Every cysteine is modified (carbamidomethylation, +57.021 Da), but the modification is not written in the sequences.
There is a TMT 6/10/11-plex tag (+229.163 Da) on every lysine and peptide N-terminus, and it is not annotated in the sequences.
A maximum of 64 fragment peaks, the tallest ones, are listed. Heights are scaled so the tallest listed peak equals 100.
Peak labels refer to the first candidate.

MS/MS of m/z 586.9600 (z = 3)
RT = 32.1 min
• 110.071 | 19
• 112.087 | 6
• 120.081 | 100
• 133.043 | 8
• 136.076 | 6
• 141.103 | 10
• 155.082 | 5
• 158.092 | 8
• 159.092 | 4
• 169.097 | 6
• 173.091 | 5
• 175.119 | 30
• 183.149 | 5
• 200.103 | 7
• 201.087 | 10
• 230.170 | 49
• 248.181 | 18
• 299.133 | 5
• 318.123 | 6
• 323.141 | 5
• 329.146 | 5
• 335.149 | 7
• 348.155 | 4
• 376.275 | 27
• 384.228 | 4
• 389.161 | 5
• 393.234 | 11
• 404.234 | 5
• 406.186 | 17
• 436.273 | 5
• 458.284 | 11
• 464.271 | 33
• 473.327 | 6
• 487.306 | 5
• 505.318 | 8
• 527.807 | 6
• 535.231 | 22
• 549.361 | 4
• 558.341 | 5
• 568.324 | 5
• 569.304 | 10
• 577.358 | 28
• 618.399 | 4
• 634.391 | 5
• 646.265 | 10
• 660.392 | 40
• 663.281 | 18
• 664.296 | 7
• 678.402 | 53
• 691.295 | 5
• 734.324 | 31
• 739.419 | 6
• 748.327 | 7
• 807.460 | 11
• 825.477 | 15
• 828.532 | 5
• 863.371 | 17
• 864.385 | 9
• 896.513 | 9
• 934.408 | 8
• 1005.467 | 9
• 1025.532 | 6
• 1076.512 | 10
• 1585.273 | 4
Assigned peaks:
- 175.119: y1 +R
- 335.149: y2 +C
- 406.186: y3 +A
- 535.231: y4 +E
- 663.281: y5 +Q
- 734.324: y6 +A
- 863.371: y7 +E
- 934.408: y8 +A
- 393.234: b1 +Y
- 464.271: b2 +A
- 577.358: b3 +L
- 678.402: b4 +T
- 825.477: b5 +F
- 896.513: b6 +A
- 158.092: y1-NH3
- 318.123: y2-NH3
- 389.161: y3-NH3
- 646.265: y5-NH3
- 323.141: y5-H2O 2+
- 660.392: b4-H2O
- 807.460: b5-H2O
- 436.273: a2
- 549.361: a3
- 173.091: int. AE-CO
- 200.103: int. AQ
- 201.087: int. AE
- 329.146: int. EAQ
- 348.155: int. FAE
- 112.087: immonium R-NH3
- 120.081: immonium F
- 133.043: immonium C(cam)
- 136.076: immonium Y
- 230.170: intact tag
Best hit: YALTFAEAQEACR 99%
Elemental formula: C74[13C]4H120N19[15N]O24S; Error: -1.6 ppm; Protein: Neurocan core protein (NCAN, O14594); Protein's organism: Homo sapiens; Observed mass: 1757.858 Da; Order not fixed by the main ion series: none

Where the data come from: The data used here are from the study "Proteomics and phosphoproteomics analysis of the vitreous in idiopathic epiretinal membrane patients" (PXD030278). Species: Homo sapiens. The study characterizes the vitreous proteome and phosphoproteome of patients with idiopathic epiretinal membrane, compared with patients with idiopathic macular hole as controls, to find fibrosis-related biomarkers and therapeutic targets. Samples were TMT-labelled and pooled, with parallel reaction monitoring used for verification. The sample: material: vitreous humor. Peptides were produced with trypsin as the protease. The peptide ions were fragmented by HCD; the mass spectrometer was Orbitrap Exploris 480.